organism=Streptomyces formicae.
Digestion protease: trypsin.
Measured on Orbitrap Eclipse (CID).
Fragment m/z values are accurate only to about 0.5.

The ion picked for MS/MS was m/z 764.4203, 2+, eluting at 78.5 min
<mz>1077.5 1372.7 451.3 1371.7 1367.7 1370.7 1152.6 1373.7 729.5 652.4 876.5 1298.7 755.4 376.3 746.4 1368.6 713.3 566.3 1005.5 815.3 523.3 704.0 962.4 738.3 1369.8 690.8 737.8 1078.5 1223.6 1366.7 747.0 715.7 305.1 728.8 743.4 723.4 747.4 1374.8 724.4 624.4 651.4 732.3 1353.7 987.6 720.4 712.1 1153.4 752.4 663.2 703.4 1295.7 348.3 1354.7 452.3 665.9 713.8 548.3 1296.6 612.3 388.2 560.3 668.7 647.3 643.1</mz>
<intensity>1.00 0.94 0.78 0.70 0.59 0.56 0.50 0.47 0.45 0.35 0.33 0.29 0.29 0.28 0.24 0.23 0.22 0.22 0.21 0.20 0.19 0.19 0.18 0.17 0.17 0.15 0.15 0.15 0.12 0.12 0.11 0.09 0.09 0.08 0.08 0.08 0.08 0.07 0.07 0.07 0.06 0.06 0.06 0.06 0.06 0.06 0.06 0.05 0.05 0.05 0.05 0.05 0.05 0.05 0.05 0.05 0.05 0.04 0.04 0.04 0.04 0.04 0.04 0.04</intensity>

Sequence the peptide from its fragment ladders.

Since the precursor at m/z 764.4203 has charge 2+, its neutral mass is 1526.826 Da.

y series, C-terminal residue first, counted from water plus a proton (19.018):
y1 451.3: +432.3 = K(+304.21)
y2 566.3: +115.0 = D
y3 713.3: +147.0 = F
y4 876.5: +163.2 = Y
y5 1005.5: +129.0 = E
y6 1152.6: +147.1 = F
How far from the last y ion to MH+? 375.2 = A with the terminal +304.21

b series from the N-terminal end, starting value H+ (1.007):
b1 376.3: +375.3 = A with the terminal +304.21
b2 523.3: +147.0 = F
b3 652.4: +129.1 = E
b4 815.3: +162.9 = Y
b5 962.4: +147.1 = F
b6 1077.5: +115.1 = D
Subtract the last b ion from the whole peptide (MH+, less water): 432.3 = K(+304.21)

The peptide (+304.21)-AFEYFDK(+304.21) is the match, with a theoretical mass of 1526.827 Da.

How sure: 99%
Fragment matches:
1077.5 b6
451.3 y1
1152.6 y6
652.4 b3
876.5 y4
755.4 prec-H2O 2+
376.3 b1
713.3 y3
566.3 y2
1005.5 y5
815.3 b4
523.3 b2
962.4 b5
1078.5 b6 iso1
624.4 a3
987.6 y5-H2O
1153.4 y6 iso1
348.3 a1
452.3 y1 iso1
548.3 y2-H2O